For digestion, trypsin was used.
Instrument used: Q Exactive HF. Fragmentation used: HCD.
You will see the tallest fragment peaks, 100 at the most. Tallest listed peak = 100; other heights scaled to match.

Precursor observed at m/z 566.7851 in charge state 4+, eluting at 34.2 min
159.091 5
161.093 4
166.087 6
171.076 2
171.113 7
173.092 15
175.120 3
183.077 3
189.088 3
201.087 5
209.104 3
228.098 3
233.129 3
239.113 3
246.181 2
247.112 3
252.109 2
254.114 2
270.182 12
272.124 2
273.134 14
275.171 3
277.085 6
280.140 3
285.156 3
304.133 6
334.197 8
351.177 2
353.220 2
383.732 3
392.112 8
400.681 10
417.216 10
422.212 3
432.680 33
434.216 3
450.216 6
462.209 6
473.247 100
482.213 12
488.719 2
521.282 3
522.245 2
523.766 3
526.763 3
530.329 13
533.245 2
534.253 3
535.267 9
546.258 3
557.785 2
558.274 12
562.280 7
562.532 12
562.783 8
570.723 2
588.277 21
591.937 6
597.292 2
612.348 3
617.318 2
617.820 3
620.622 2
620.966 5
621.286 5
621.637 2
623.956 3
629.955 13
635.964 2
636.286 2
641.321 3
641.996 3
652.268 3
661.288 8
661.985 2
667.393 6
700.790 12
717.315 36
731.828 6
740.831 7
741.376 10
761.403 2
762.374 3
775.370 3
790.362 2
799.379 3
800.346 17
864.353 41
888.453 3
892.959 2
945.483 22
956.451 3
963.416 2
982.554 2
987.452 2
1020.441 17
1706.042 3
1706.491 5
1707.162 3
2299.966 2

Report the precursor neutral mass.
2263.111 Da, the result of (m/z minus 1.00728) times 4.

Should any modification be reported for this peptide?
No, there is none to report.

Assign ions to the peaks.
246.181 y2 +VK
530.329 y5 +GNL
667.393 y6 +H
334.197 y6²⁺
383.732 y7²⁺ +V
617.318 y11²⁺
892.959 y16²⁺
641.321 y17³⁺ +H
201.087 b2 +EA
272.124 b3 +A
799.379 b15²⁺
533.245 b15³⁺
635.964 b18³⁺ +HGN
183.077 b2-H2O
254.114 b3-H2O
462.209 b5-H2O
775.370 b8-H2O
740.831 b14-H2O²⁺
790.362 b15-H2O²⁺
173.092 a2
562.280 precursor-H2O⁴⁺
562.532 precursor-NH3⁴⁺
562.783 precursor-NH3⁴⁺ iso1
617.820 y11²⁺ iso1

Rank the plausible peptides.
EAAAHAIEHTHNSEVHGNLVK, very strong
Further peaks fit a co-eluting peptide: LGVM[Oxidation]EDPSNR [z=2] - b2 171.113, y1 175.120, b3 270.182, b4 417.216, y4 473.247, b5 546.258, y5 588.277, b6 661.288, y6 717.315, y7 864.353, y8 963.416, y9 1020.441